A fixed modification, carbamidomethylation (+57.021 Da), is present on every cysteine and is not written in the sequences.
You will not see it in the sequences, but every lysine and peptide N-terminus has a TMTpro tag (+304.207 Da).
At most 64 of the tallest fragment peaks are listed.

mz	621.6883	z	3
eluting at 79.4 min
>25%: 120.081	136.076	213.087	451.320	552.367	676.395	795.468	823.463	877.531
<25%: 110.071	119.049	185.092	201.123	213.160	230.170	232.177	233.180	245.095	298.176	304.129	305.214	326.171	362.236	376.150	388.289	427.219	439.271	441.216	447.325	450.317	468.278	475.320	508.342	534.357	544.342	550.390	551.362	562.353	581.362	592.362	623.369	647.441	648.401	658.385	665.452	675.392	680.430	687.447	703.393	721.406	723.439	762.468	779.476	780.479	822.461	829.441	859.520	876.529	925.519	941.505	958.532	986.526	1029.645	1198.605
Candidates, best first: {"GLSNFYPDLTK": "99%"}
PTMs: only the fixed ones; Molecular formula: C74[13C]14H137N15[15N]4O24; Precursor error: -0.2 ppm; Explained intensity: 85%; Backbone bonds with an ion: 10 of 10; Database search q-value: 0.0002; Organism: Rattus norvegicus; Neutral mass: 1862.043 Da
Assignments: 451.320 -> y1+, 552.367 -> y2+, 665.452 -> y3+, 780.479 -> y4+, 877.531 -> y5+, 439.271 -> y5++, 362.236 -> b1+, 475.320 -> b2+, 562.353 -> b3+, 676.395 -> b4+, 823.463 -> b5+, 986.526 -> b6+, 1198.605 -> b8+, 647.441 -> y3-H2O+, 762.468 -> y4-H2O+, 859.520 -> y5-H2O+, 544.342 -> b3-H2O+, 658.385 -> b4-H2O+, 447.325 -> a2+, 534.357 -> a3+, 648.401 -> a4+, 795.468 -> a5+, 958.532 -> a6+, 185.092 -> internal PD-CO, 201.123 -> internal LS, 213.087 -> internal PD, 326.171 -> internal PDL, 376.150 -> internal YPD, 427.219 -> internal PDLT, 120.081 -> imm(F), 136.076 -> imm(Y), 305.214 -> cleaved tag

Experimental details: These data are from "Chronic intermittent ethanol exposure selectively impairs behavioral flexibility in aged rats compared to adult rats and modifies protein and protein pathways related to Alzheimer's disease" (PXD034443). Sampled organism(s): Rattus norvegicus. The sample: material: hippocampus; time: aged (70 weeks old at start); tmt mix: ethanol gavage and water gavage rats; fraction: 12. Digestion of the proteins employed trypsin. The instrument in this experiment was Q Exactive HF.